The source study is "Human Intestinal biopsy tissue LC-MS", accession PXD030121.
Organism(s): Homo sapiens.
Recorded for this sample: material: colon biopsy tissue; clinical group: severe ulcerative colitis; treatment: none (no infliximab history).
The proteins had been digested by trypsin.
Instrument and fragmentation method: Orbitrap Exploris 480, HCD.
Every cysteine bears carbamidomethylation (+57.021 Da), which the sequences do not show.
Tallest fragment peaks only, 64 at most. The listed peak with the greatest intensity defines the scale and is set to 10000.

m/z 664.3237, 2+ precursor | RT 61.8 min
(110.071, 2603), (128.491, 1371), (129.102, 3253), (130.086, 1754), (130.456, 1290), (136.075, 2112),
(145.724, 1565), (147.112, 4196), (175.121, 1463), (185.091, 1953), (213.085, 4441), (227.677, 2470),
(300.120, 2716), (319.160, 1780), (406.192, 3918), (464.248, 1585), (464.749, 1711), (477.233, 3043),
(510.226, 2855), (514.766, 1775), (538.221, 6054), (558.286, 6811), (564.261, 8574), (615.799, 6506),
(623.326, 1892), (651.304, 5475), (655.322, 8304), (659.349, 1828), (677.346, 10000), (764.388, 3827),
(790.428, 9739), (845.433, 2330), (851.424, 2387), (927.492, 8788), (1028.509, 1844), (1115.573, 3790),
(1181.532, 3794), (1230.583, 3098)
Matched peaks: 147.11 is y1 +K, 319.16 is y3 +GD, 406.19 is y4 +S, 477.23 is y5 +A, 564.26 is y6 +S, 677.35 is y7 +L, 790.43 is y8 +L, 927.49 is y9 +H, 464.25 is y9^2+, 514.77 is y10^2+ +T, 1115.57 is y11 +S, 558.29 is y11^2+, 1230.58 is y12 +D, 615.80 is y12^2+, 213.09 is b2 +PD, 300.12 is b3 +S, 538.22 is b5 +TH, 651.30 is b6 +L, 764.39 is b7 +L, 851.42 is b8 +S, 1181.53 is b12, 129.10 is y1-H2O, 130.09 is y1-NH3, 659.35 is y7-H2O, 185.09 is a2, 510.23 is a5, 655.32 is p-H2O^2+, 110.07 is imm H, 464.75 is y9^2+ 13C
Possible identities:
1. PDSTHLLSASGDK (99%)
Monoisotopic mass: 1326.6416 Da; Error: -6.6 ppm; Explained intensity: 89%; Protein match: WD repeat-containing protein 1 (WDR1, O75083); Protein positions: 244-256; Taxon: Homo sapiens; Specificity: one end was not made by the enzyme; Order taken from the database: G11-D12